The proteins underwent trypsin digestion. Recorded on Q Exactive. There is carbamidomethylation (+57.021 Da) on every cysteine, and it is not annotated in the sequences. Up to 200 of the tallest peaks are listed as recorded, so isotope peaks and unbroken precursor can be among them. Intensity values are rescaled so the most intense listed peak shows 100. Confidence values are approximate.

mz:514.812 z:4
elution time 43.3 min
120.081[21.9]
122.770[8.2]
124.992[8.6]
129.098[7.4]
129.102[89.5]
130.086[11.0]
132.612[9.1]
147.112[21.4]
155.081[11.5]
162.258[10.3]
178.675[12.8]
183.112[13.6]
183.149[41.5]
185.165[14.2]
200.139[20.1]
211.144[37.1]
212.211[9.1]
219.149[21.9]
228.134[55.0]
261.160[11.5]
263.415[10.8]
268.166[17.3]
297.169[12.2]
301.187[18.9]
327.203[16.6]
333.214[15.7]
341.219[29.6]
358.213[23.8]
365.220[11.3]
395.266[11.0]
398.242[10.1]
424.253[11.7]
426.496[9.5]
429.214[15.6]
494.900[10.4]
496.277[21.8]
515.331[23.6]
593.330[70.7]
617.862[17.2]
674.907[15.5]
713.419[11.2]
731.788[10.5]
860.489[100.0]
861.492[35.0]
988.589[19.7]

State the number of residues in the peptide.
Residue count: 19.

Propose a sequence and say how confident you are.
LNLVATPLFVKPGIPYSVK
Certainty: almost certain

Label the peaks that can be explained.
147.11 is y1+ +K, 333.21 is y3+ +SV, 496.28 is y4+ +Y, 593.33 is y5+ +P, 297.17 is y5++, 860.49 is y8+ +PGI, 988.59 is y9+ +K, 617.86 is y11++ +FV, 228.13 is b2+ +LN, 341.22 is b3+ +L, 129.10 is y1-H2O+, 130.09 is y1-NH3+, 200.14 is a2+, 155.08 is int PG, 183.15 is int PL-CO, 211.14 is int PL, 261.16 is int LF, 268.17 is int PGI, 327.20 is int NLV, 358.21 is int PLF, 365.22 is int PGIP, 398.24 is int NLVA, 120.08 is immonium F, 861.49 is y8+ M+1